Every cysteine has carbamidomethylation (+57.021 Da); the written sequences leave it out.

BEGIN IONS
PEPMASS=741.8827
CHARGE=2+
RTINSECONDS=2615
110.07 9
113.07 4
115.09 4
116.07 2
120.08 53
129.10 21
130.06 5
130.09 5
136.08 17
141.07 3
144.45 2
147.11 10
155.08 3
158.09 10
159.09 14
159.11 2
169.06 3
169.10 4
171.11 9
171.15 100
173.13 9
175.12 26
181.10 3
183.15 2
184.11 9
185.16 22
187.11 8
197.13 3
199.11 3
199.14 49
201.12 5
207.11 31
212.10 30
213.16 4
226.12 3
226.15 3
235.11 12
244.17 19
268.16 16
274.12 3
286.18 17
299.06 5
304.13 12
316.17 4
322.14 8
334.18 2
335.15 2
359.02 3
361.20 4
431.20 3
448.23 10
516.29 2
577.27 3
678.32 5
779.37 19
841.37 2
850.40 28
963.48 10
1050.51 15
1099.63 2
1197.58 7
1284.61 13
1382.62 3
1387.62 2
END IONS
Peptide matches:
1) VVSFSLATTESWR 99%
Molecular formula: C67H103N17O21
Error: -0.4 ppm
Bond coverage: 11 of 12
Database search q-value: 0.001
Observed mass: 1481.751 Da
Residues whose order the peaks leave open: none
Peak annotations: 120.08: F immonium | 158.09: y1-NH3 | 159.09: W immonium | 159.11: VS-CO internal | 169.10: VS-H2O internal | 171.15: a2 | 173.13: SL-CO internal | 175.12: y1 | 187.11: VS internal | 199.14: b2 | 201.12: SL internal | 207.11: SF-CO internal | 235.11: SF internal | 268.16: b3-H2O | 274.12: SW internal | 286.18: b3 | 304.13: SFS-H2O internal | 316.17: VSF-H2O internal | 322.14: SFS internal | 334.18: VSF internal | 361.20: y2 | 431.20: y3-NH3 | 448.23: y3 | 577.27: y4 | 678.32: y5 | 779.37: y6 | 850.40: y7 | 963.48: y8 | 1050.51: y9 | 1197.58: y10 | 1284.61: y11

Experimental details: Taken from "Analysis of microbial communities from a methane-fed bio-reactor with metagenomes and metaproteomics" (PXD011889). Sample conditions: organism: bioreactor microbial community (Methylocystis, Pseudoxanthomonas, Meiothermus); treatment: methane with selenate as electron acceptor. The sample was digested using trypsin. Spectra were recorded on Q Exactive Plus using HCD fragmentation.